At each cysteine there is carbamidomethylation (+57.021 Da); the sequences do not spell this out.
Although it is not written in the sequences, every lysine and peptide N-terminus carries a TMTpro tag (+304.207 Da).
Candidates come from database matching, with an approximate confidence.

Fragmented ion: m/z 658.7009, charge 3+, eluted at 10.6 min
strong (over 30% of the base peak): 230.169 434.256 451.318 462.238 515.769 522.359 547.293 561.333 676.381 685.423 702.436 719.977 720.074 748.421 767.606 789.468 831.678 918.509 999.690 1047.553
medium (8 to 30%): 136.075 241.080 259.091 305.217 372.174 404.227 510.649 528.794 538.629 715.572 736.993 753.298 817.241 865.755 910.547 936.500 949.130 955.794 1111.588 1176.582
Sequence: ELELEEELYAK (very strong, 99%)
Molecular formula: C77[13C]14H146N14[15N]4O29 | Theoretical neutral mass: 1973.0854 Da | Precursor mass error: -2.3 ppm | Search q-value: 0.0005 | Source protein: Piezo-type mechanosensitive ion channel component 1 (PIEZO1, Q92508) | Species: Homo sapiens | Neutral mass: 1973.081 Da
Peak assignments: {"y1+": 451.318, "y2+": 522.359, "y3+": 685.423, "y6++": 528.794, "b1+": 434.256, "b3+": 676.381, "b4+": 789.468, "b5+": 918.509, "b6+": 1047.553, "b7+": 1176.582, "int EE-H2O": 241.080, "int EE": 259.091, "int ELE": 372.174, "immonium Y": 136.075, "whole tag": 305.217}

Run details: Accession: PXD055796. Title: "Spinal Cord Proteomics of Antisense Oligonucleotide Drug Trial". Material from Homo sapiens was analysed. Sample conditions: run type: fraction series; material: spinal cord tissue; extract: high-pH reversed-phase peptide fraction; fraction: 49. Protease used: trypsin. Fragmentation by HCD; spectra measured on Orbitrap Astral.